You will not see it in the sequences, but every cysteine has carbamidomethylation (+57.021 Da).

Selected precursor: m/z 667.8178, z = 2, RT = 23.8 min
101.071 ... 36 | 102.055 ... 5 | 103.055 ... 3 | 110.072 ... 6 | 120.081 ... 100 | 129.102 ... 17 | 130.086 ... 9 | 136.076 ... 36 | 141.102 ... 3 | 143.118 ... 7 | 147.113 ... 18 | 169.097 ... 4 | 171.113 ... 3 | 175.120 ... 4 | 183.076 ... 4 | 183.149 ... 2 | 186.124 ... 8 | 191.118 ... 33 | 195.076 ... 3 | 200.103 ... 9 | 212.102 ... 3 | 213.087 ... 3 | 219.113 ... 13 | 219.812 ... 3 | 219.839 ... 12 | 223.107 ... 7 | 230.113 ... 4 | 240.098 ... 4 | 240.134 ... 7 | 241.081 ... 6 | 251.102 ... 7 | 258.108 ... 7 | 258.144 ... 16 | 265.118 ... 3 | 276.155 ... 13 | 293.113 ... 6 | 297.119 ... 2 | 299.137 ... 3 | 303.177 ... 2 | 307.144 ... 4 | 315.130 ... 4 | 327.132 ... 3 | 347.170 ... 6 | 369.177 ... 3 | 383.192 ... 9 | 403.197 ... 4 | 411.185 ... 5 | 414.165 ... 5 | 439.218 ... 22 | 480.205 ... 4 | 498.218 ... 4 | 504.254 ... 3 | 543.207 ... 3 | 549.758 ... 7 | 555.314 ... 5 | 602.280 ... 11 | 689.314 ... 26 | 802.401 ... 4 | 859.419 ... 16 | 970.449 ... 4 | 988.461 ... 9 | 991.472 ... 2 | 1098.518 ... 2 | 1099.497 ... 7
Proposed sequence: FAQEGISYYEK [99%]
Modifications: none; Theoretical neutral mass: 1333.6190 Da; Explained intensity: 81%; Cleavages seen: 9 of 10; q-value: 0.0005; Source protein: Merozoite surface protein 1 (MSP1, Q8I0U8); Position in protein: 1440-1450; Observed mass: 1333.621 Da
Marked peaks:
- immonium F, 120.081
- immonium Y, 136.076
- immonium Q, 101.071
- a2, 191.118
- y5, 689.314
- y3, 439.218
- y1, 147.113
- y1-H2O, 129.102
- y2-H2O, 258.144
- y7, 859.419
- b2, 219.113
- y2, 276.155
- y4, 602.280
- y1-NH3, 130.086
- AQ internal, 200.103
- y8, 988.461
- GI-CO internal, 143.118
- y9-H2O++, 549.758
- y9-NH3, 1099.497
- SY-CO internal, 223.107
- SY internal, 251.102
- QE internal, 258.108
- YE internal, 293.113
- b3, 347.170
- immonium E, 102.055
- SYY internal, 414.165
- QE-CO internal, 230.113
- y8-H2O, 970.449
- QEG internal, 315.130
- y6, 802.401
- QE-H2O internal, 240.098
- YY internal, 327.132
- SYYE internal, 543.207
- GI internal, 171.113
- YE-CO internal, 265.118
- YY-CO internal, 299.137
- QEG-H2O internal, 297.119
- y9-H2O, 1098.518

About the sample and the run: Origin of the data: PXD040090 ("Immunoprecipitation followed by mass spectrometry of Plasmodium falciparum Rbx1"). The sample was sourced from Plasmodium falciparum 3D7. Interaction partners of the Plasmodium falciparum RING-box protein Rbx1 were identified by Myc-Trap immunoprecipitation from parasites episomally expressing myc-tagged PfRbx1. Wild type D10 parasites processed the same way served as the control, with three experiments each. Experimental condition: treatment: Myc-Trap immunoprecipitation; extract: anti-Myc immunoprecipitate eluate. Cleaved with trypsin. Which instrument and fragmentation? Q Exactive HF and HCD.